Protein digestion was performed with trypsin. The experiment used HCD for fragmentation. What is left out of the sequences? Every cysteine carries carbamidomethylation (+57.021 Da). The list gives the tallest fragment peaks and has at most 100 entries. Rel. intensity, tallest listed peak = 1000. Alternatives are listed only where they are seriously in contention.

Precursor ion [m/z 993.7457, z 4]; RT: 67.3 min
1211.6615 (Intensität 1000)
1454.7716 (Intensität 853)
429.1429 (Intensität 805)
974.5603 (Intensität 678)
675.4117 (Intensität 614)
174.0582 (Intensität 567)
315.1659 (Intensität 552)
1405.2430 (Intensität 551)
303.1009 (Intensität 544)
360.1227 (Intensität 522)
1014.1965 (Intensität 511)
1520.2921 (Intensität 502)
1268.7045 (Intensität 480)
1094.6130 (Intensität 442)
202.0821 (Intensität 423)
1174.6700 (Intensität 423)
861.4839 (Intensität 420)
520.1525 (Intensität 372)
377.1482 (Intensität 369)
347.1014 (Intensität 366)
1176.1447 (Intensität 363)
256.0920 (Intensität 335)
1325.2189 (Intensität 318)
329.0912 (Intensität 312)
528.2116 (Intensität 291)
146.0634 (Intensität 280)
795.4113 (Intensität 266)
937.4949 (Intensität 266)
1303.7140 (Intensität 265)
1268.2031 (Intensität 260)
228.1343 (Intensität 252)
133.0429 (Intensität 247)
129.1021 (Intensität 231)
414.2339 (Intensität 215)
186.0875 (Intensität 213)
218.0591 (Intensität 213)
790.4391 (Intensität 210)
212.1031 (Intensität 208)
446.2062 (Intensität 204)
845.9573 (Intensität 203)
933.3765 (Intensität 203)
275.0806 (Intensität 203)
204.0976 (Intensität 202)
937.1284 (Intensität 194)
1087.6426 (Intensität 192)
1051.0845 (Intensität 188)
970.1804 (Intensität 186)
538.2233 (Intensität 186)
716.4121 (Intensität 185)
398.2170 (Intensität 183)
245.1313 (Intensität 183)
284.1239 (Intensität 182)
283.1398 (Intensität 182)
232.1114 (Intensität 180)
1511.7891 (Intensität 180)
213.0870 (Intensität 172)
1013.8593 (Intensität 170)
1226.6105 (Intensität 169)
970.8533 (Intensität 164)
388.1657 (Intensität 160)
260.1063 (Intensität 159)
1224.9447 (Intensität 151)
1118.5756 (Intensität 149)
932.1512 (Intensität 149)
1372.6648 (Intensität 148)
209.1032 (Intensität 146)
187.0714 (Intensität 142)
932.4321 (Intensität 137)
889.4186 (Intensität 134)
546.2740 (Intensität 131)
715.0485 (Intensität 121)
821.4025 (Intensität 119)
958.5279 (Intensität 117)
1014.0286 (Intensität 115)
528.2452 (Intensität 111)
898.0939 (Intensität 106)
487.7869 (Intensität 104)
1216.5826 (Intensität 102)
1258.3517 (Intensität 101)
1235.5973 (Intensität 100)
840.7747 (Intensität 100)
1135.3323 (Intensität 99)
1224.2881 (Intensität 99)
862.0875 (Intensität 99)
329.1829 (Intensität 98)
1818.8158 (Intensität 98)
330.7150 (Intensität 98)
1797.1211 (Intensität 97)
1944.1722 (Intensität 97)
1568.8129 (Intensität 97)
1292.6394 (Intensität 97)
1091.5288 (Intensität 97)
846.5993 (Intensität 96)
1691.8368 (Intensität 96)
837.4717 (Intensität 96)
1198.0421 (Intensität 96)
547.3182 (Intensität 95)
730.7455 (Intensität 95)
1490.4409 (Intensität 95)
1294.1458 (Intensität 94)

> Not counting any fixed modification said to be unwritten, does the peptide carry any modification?
Yes, the peptide bears acetylation on the N-terminus.

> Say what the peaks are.
547.32: y5 | 675.41: y6 +K | 790.44: y7 +D | 861.48: y8 +A | 974.56: y9 +L | 487.79: y9++ | 1087.64: y10 +I | 1174.67: y11 +S | 1303.71: y12 +E | 716.41: y13++ +K | 837.47: y15++ +EL | 958.53: y17++ +LE | 1051.08: y19++ +GK | 1094.61: y20++ +S | 1176.14: y21++ +Y | 1211.66: y22++ +A | 1268.20: y23++ +L | 1325.22: y24++ +N | 1405.24: y25++ +C | 1454.77: y26++ +V | 970.18: y26+++ | 1520.29: y27++ +M | 1013.86: y27+++ | 1118.58: y30+++ +SNL | 174.06: b1 +[Acetyl]-M | 303.10: b2 +E | 360.12: b3 +G | 520.15: b4 +C | 933.38: b8 | 1511.79: y27-NH3++ | 146.06: a1 | 187.07: int. EG | 202.08: int. SN | 218.06: int. GC | 228.13: int. NL | 232.11: int. CV-CO | 245.13: int. LM | 260.11: int. CV | 275.08: int. CN | 315.17: int. SNL | 329.09: int. EGC-H2O | 347.10: int. EGC | 388.17: int. CNL | 414.23: int. VSNL | 446.21: int. SNLM | 133.04: immonium C(cam) | 1014.20: y27+++ 13C | 1268.70: y23++ 13C

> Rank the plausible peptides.
[Acetyl]-MEGCVSNLMVCNLAYSGKLEELKESILADKSLATR
Match probability: 0.99
Close rivals: none

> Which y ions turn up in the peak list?
y5, y6, y7, y8, y9, y10, y11, y12, y13, y15, y17, y19, y20, y21, y22, y23, y24, y25, y26, y27 and y30.

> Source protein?
26S proteasome non-ATPase regulatory subunit 10 (PSMD10, O75832), residues 1 to 35.

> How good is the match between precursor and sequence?
Using the theoretical m/z of 993.7451, one obtains an error of +0.6 ppm.